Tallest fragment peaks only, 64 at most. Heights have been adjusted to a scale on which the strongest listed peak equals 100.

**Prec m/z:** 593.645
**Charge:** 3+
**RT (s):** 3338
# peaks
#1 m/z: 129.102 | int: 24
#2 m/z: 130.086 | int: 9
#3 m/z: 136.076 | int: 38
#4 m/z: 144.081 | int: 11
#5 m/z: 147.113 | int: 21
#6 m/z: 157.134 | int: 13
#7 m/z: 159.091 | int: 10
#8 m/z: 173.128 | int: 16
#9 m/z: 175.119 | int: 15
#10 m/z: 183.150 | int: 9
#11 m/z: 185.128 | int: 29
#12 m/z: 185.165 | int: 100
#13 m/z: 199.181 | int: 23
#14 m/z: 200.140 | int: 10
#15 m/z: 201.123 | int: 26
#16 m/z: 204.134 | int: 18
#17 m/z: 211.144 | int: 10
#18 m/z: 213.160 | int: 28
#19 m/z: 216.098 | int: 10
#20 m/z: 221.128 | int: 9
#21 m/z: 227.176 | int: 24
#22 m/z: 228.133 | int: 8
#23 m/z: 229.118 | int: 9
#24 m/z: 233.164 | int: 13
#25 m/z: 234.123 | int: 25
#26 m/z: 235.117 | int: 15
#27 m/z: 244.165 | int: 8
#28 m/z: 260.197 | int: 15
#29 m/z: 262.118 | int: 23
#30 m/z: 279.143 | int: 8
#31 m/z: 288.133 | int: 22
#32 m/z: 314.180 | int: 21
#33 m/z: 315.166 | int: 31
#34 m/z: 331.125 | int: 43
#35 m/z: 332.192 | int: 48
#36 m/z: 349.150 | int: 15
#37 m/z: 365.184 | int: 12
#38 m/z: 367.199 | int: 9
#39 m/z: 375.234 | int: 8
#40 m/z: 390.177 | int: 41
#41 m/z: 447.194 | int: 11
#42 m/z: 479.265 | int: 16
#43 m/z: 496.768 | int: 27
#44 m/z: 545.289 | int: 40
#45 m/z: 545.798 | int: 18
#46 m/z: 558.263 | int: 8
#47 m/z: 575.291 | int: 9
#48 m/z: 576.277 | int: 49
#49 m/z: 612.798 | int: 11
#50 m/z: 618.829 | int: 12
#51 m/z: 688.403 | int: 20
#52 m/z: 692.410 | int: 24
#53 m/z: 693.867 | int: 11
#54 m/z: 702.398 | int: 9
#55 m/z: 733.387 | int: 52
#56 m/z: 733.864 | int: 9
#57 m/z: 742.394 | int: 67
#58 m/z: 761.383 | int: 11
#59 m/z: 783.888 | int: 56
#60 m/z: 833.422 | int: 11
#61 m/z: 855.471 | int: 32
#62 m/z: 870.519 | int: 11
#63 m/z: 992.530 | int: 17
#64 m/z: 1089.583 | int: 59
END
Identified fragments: 175.119 is y1; 375.234 is y3; 692.410 is y6; 855.471 is y7; 992.530 is y8; 496.768 is y8 2+; 1089.583 is y9; 545.289 is y9 2+; 618.829 is y10 2+; 783.888 is y13 2+; 833.422 is y14 2+; 213.160 is b2; 185.165 is a2; 315.166 is internal VTN; 331.125 is internal TND; 136.076 is Y immonium
Candidates: {"IVTNDFPHYFAVISR": 0.99}
Theoretical neutral mass: 1777.9152 Da
Protein: Ankyrin (PSYICH_LOCUS1177, A0A9P0G6T4)
Location: 1095-1109
Species: Psylliodes chrysocephalus
Precursor neutral mass: 1777.913 Da

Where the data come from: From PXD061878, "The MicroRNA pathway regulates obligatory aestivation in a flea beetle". The material is from Psylliodes chrysocephalus. Experimental condition: material: whole body, adult females (pool of 4). Cleaved with trypsin. MS instrument: Q Exactive | fragmentation: HCD.